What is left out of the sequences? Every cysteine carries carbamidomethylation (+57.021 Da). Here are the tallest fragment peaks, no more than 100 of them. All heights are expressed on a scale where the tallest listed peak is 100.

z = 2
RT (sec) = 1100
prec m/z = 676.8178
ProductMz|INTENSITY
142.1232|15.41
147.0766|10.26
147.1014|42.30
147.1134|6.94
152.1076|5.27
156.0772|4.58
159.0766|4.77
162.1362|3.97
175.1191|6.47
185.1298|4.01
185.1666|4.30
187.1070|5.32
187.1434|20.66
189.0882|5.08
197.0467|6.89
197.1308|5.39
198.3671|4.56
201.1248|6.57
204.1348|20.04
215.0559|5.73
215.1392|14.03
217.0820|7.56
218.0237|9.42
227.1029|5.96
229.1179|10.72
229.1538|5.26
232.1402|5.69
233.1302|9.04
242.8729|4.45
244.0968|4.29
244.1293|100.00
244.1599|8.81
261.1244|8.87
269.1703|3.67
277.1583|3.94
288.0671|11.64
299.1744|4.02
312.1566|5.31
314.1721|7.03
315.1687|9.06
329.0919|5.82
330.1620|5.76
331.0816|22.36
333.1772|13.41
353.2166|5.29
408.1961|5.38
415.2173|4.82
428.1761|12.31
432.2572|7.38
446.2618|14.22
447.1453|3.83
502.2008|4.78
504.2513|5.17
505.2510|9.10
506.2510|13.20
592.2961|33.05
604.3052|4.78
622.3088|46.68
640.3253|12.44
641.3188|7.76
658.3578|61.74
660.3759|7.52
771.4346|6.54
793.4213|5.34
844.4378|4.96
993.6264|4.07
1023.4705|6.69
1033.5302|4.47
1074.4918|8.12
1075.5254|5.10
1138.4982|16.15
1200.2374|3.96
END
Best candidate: LTDDDM[Oxidation]TVIEGK (confidence 0.99)
Mods: oxidation on M6 | Calculated monoisotopic mass: 1351.6177 Da | Precursor mass error: +2.5 ppm | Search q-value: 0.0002
Fragment ions: y1 = 147.1134, y2-NH3 = 187.1070, a2 = 187.1434, b2-H2O = 197.1308, y2 = 204.1348, b2 = 215.1392, b3-H2O = 312.1566, y3-H2O = 315.1687, b3 = 330.1620, y3 = 333.1772, y4 = 446.2618, y7 = 793.4213, y8-CH4SO = 844.4378, y9 = 1023.4705, y10-CH4SO = 1074.4918, y10 = 1138.4982

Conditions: Digest: trypsin. Precursors were fragmented using HCD; instrument: Orbitrap Exploris 240.